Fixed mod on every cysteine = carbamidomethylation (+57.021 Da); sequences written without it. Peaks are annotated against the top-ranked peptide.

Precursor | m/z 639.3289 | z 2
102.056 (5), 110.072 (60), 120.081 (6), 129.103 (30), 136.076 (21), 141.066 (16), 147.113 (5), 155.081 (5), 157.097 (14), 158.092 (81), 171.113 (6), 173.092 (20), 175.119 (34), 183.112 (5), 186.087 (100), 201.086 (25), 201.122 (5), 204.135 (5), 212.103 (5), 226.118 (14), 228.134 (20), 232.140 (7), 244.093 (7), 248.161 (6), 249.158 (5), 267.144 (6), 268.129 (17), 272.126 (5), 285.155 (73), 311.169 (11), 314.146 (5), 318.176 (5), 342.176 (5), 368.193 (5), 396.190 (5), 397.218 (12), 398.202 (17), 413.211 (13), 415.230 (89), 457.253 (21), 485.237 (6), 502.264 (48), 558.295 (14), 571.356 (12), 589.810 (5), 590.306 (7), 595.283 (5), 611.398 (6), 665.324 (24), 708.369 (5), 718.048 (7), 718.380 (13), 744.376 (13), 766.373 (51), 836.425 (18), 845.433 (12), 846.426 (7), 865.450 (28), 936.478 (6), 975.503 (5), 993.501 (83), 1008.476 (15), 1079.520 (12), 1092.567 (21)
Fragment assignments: y1+ +K (147.11), y2+ +G (204.14), y3+ +N (318.18), y4+ +P (415.23), y5+ +S (502.26), y6+ +Y (665.32), y7+ +T (766.37), y8+ +V (865.45), y9+ +A (936.48), y10+ +G (993.50), y11+ +V (1092.57), b2+ +NA (186.09), b3+ +V (285.16), b4+ +G (342.18), b5+ +A (413.21), y1-H2O+ (129.10), y4-H2O+ (397.22), y4-NH3+ (398.20), y5-NH3+ (485.24), b3-H2O+ (267.14), b3-NH3+ (268.13), b5-NH3+ (396.19), a2+ (158.09), int. VG (157.10), int. AV (171.11), int. VT-H2O (183.11), int. VT (201.12), int. PN (212.10), int. AVG (228.13), imm(Y) (136.08)
Peptide candidates:
  NAVGAVTYSPNGK: 0.99
Mass error: +1.6 ppm
Share of listed intensity explained: 66%
Bond coverage: 11 of 12
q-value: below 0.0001
Taxon: Frankia alni
Observed mass: 1276.643 Da
Stretches of unproven order: N1-A2

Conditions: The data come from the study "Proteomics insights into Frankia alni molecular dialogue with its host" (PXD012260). Sample: Frankia alni ACN14a. Sample details: strain: ACN14a. Digestion of the proteins employed trypsin. Instrument of acquisition: Q Exactive.